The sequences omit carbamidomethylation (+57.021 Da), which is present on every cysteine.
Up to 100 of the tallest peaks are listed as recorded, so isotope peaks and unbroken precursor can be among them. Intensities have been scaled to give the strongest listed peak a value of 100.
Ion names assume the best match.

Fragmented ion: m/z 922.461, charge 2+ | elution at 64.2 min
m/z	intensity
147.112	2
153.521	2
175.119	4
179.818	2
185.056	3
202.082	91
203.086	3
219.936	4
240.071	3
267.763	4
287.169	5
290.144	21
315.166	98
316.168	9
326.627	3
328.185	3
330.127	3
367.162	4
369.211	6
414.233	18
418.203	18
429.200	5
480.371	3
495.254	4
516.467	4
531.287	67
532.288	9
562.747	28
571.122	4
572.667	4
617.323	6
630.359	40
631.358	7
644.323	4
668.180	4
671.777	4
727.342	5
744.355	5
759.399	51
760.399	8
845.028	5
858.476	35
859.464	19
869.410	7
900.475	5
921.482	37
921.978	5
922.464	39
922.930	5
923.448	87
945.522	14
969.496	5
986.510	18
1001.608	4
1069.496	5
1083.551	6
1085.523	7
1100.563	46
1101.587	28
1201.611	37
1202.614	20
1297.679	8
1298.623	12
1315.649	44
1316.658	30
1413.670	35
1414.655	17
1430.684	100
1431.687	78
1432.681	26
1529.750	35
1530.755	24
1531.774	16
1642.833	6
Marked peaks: 290.144 = y2 +RD, 418.203 = y3 +Q, 531.287 = y4 +L, 630.359 = y5 +V, 759.399 = y6 +E, 858.476 = y7 +V, 986.510 = y8 +Q, 1100.563 = y9 +N, 1201.611 = y10 +T, 1315.649 = y11 +N, 1430.684 = y12 +D, 1529.750 = y13 +V, 1642.833 = y14 +L, 202.082 = b2 +SN, 315.166 = b3 +L, 414.233 = b4 +V, 744.355 = b7 +DNT, 1085.523 = b10 +NQV, 969.496 = y8-NH3, 1083.551 = y9-NH3, 1298.623 = y11-NH3, 1413.670 = y12-NH3, 185.056 = b2-NH3, 287.169 = a3, 922.464 = p++, 328.185 = internal LVD, 203.086 = b2 13C, 316.168 = b3 13C, 532.288 = y4 13C, 631.358 = y5 13C, 760.399 = y6 13C, 1202.614 = y10 13C, 1316.658 = y11 13C, 1431.687 = y12 13C, 1432.681 = y12 13C2, 1530.755 = y13 13C
Leading candidate: SNLVDNTNQVEVLQRD (99%)
PTMs: none; Explained intensity: 74%; Bond coverage: 13 of 15; Order not shown by the fragments: S1-N2, R15-D16

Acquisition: Derived from Homo sapiens. Sample details: strain: NB4; material: cells; medium: RPMI-1640; method: label-free nanoLC-MS/MS, Q Exactive, Top10 HCD. Method used for fragmentation: HCD.